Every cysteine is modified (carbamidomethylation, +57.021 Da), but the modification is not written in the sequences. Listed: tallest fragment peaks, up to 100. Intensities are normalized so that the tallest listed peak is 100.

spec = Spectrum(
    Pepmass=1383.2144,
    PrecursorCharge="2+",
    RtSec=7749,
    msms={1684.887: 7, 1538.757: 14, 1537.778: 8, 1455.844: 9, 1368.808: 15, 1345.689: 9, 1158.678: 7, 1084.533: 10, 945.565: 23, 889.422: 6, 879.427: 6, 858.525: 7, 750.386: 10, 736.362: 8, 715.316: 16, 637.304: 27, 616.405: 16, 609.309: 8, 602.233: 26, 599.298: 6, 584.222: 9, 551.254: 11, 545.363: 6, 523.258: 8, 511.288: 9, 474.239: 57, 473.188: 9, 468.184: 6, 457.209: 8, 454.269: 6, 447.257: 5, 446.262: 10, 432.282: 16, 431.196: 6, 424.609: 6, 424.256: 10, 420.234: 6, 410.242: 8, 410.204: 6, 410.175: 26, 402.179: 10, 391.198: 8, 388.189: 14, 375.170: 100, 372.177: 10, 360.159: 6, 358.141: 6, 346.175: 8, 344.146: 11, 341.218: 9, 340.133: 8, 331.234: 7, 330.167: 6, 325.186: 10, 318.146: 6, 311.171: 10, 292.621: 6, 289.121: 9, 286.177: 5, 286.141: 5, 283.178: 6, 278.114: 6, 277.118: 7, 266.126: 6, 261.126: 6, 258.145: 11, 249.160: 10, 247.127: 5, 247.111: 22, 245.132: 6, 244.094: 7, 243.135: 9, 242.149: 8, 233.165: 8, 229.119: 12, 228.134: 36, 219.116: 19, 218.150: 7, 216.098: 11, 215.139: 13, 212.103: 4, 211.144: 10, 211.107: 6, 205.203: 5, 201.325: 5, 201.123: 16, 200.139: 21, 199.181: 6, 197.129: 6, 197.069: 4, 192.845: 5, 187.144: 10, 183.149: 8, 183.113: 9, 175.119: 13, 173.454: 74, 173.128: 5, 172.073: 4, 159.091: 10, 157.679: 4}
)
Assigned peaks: y2 (218.150) | y3 (331.234) | y4 (432.282) | y5 (545.363) | y6 (616.405) | y8 (858.525) | y9 (945.565) | y11 (1158.678) | y13 (1368.808) | y14 (1455.844) | b2 (228.134) | b3 (375.170) | b4 (474.239) | b5 (637.304) | b6 (750.386) | b7 (879.427) | y2-NH3 (201.123) | b2-NH3 (211.107) | b3-CH4SO (311.171) | b3-NH3 (358.141) | b4-CH4SO (410.242) | b4-NH3 (457.209) | a2 (200.139) | a5 (609.309) | int. ALT (286.177) | int. PIN (325.186) | int. SLE (330.167) | int. M(ox)VY (410.175) | int. PINV (424.256) | int. PINVS (511.288) | int. IM(ox)VY (523.258)
First choice: NIM(ox)VYIETTDNSPINVSLEALTLAK
Probability: 99%
Formula: C121H201N29O42S | Explained intensity: 44% | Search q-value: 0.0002 | Protein's organism: Fusobacterium nucleatum | Observed mass: 2764.414 Da

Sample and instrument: The sample under study is from Fusobacterium nucleatum subsp. nucleatum ATCC 23726. Sample details: strain: ATCC 23726; material: cells; genome: NZ_CP028109.1. Protease used: trypsin. How were the spectra acquired? On Orbitrap Fusion, using HCD.